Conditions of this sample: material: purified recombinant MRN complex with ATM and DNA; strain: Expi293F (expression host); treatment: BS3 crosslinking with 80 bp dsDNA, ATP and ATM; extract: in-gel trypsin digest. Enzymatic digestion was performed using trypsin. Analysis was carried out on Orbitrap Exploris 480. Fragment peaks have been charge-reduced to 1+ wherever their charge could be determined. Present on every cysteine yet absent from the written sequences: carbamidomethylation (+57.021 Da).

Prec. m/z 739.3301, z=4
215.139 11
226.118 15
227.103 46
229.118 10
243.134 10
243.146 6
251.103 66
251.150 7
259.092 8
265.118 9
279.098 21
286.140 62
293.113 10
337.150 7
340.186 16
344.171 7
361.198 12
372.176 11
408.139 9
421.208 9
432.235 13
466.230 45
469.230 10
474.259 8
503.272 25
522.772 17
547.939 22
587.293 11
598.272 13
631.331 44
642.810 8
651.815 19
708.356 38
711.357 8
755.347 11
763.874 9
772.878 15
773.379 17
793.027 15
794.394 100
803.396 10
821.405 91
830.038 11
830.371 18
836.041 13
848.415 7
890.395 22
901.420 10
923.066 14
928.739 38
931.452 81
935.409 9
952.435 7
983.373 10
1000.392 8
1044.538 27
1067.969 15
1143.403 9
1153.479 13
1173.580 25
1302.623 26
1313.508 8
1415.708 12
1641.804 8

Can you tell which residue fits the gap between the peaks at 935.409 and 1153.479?
The observed gap, 218.070, agrees with the residue mass of tryptophan (W) with dioxidation, 218.069.

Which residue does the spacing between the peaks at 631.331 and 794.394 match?
The distance between the peaks is 163.063, which fits the residue mass of tyrosine (Y), 163.063.

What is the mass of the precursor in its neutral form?
2953.291 Da, where the mass equals 4 times (m/z − 1.00728).

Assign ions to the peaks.
215.14 internal-EL-28
227.10 internal-PE
229.12 internal-LD
243.13 internal-EL
243.15 internal-NK
251.10 internal-DY-28
251.15 internal-LH
259.09 internal-EE
265.12 internal-YE-28
279.10 internal-DY
286.14 b3
293.11 internal-YE
340.19 internal-PEL
344.17 y2-17
361.20 y2
372.18 internal-ELE
408.14 internal-DYE
432.24 y3
466.23 y7(2+)
469.23 internal-PELE
503.27 y4
522.77 y8(2+)
547.94 y13(3+)
587.29 y9(2+)
598.27 internal-PELEE
631.33 y5
642.81 y10-18(2+)
651.82 y10(2+)
708.36 y11(2+)
711.36 internal-PELEEL
763.87 y12-18(2+)
772.88 y12(2+)
773.38 y12(2+) M+1
793.03 y18(3+)
794.39 y6
821.41 y13(2+)
836.04 y19(3+)
890.40 y20(3+)
901.42 y14(2+)
928.74 y21(3+)
931.45 y7
935.41 b8
1044.54 y8
1067.97 y16(2+)
1153.48 b9
1173.58 y9
1302.62 y10
1313.51 b10
1415.71 y11
1641.80 y13

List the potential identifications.
GLDYENKDW(diox)CPELEELHYQAAWR
Assignment confidence: 90%

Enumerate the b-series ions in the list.
b3, b8, b9 and b10.